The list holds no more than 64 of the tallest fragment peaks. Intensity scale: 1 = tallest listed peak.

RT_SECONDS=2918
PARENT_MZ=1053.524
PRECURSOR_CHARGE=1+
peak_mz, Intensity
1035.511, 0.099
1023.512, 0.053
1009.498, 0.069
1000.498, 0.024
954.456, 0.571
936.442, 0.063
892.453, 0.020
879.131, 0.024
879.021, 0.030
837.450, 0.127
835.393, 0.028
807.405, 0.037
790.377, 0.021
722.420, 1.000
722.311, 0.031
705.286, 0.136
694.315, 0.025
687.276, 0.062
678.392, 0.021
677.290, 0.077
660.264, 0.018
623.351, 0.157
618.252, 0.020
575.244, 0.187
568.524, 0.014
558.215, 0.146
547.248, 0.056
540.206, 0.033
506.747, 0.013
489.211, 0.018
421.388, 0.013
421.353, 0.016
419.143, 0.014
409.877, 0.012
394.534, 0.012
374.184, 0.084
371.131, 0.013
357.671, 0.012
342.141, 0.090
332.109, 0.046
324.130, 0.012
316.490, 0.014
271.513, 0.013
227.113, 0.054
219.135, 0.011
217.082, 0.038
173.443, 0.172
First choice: SEDSRFITV (99%)
Molecular formula: C45H72N12O17 | Explained intensity: 54% | Cleavages seen: 7 of 8 | Precursor neutral mass: 1052.517 Da
Ions assigned: 217.082 b2, 219.135 y2, 332.109 b3, 419.143 b4, 547.248 a5, 558.215 b5-17, 575.244 b5, 694.315 a6, 705.286 b6-17, 722.311 b6, 722.420 y6, 807.405 a7, 835.393 b7, 837.450 y7, 936.442 b8, 1035.511 prec-18

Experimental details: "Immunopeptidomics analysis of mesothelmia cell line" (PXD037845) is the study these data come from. Sample organism: Homo sapiens. The peptides under study were measured in the absence of a protease digestion step. Spectra from Orbitrap Fusion.